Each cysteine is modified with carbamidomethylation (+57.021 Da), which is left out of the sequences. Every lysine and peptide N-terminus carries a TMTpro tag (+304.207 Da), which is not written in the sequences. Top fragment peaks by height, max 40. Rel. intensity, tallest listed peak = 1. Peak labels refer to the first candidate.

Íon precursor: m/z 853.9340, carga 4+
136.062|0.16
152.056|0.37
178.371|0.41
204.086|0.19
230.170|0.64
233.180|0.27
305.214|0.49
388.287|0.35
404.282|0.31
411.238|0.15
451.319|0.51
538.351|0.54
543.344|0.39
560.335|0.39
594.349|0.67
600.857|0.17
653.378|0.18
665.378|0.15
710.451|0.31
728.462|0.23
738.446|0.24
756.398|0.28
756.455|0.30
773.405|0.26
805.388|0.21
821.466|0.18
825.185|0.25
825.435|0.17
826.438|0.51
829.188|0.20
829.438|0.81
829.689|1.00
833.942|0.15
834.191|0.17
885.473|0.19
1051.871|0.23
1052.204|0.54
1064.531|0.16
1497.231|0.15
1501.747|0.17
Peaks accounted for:
- 451.319: y1
- 538.351: y2
- 653.378: y3
- 543.344: y4 2+
- 600.857: y5 2+
- 665.378: y6 2+
- 594.349: b5 2+
- 773.405: b8 2+
- 885.473: y10-H3PO4 2+
- 1064.531: y13-H3PO4 2+
- 829.438: parent-H3PO4 4+
- 305.214: whole tag
- 829.689: parent-H3PO4 4+ isotope
Candidate: KTSFDENDS[+79.9663]EELEDKDSK
Probability: 90%
Molecular formula: C118[13C]28H235N26[15N]8O55P; Calculated monoisotopic mass: 3411.7077 Da; Precursor error: -0.2 ppm; Matched intensity: 42%; Bonds covered: 8 of 17; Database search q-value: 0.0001; From protein: Eukaryotic translation initiation factor 5B (Eif5b, Q05D44); Position in protein: 106-123; Neutral mass: 3411.707 Da

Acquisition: The analysed material came from Mus musculus. Experimental condition: material: pancreas tissue; extract: phosphopeptide enrichment (Fe-NTA). Enzyme used for proteolysis: trypsin. Spectra were acquired by HCD fragmentation; the instrument was Orbitrap Fusion Lumos.